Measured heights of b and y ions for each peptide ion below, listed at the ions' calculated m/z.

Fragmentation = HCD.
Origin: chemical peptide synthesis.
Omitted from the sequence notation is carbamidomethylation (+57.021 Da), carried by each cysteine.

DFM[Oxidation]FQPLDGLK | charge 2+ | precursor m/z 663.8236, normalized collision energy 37
	147.113(18.0%) = y1
	260.197(4.0%) = y2
	263.103(17.0%) = b2
	317.218(37.0%) = y3
	410.138(37.0%) = b3
	432.245(20.0%) = y4
	545.329(8.0%) = y5
	557.206(2.0%) = b4
	642.382(100.0%) = y6
	770.441(4.0%) = y7
	917.509(17.0%) = y8
	1064.544(2.0%) = y9

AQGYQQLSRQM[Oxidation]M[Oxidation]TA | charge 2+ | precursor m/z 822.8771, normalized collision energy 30
	191.103(15.0%) = y2
	200.103(96.0%) = b2
	257.124(100.0%) = b3
	338.138(22.0%) = y3
	420.188(23.0%) = b4
	654.312(14.0%) = b11^2
	769.333(28.0%) = y6
	789.389(18.0%) = b7
	856.365(69.0%) = y7
	969.449(31.0%) = y8
	1032.522(24.0%) = b9
	1097.508(47.0%) = y9
	1160.581(25.0%) = b10
	1225.566(31.0%) = y10
	1445.651(26.0%) = y12

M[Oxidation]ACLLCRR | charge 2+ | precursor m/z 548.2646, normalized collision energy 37
	175.119(100.0%) = y1
	219.080(15.5%) = b2
	302.671(5.6%) = y4^2
	331.220(8.5%) = y2
	359.213(21.1%) = y5^2
	379.110(23.9%) = b3
	439.228(38.0%) = y6^2
	474.747(78.9%) = y7^2
	491.251(14.1%) = y3
	604.335(12.7%) = y4
	717.419(4.2%) = y5
	877.449(4.2%) = y6

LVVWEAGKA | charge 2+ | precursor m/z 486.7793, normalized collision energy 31
	213.160(85.0%) = b2
	218.150(13.0%) = y2
	275.171(28.0%) = y3
	312.228(7.0%) = b3
	331.169(4.0%) = y6^2
	346.208(52.0%) = y4
	380.703(3.0%) = y7^2
	475.251(50.0%) = y5
	661.330(70.0%) = y6
	760.399(100.0%) = y7
	859.467(14.0%) = y8

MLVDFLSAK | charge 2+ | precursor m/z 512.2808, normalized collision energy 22
	147.113(1.0%) = y1
	245.132(54.0%) = b2
	305.182(3.0%) = y3
	344.200(7.0%) = b3
	390.219(3.0%) = y7^2
	446.761(4.0%) = y8^2
	459.227(2.0%) = b4
	565.334(5.0%) = y5
	680.361(30.0%) = y6
	779.430(100.0%) = y7
	892.514(21.0%) = y8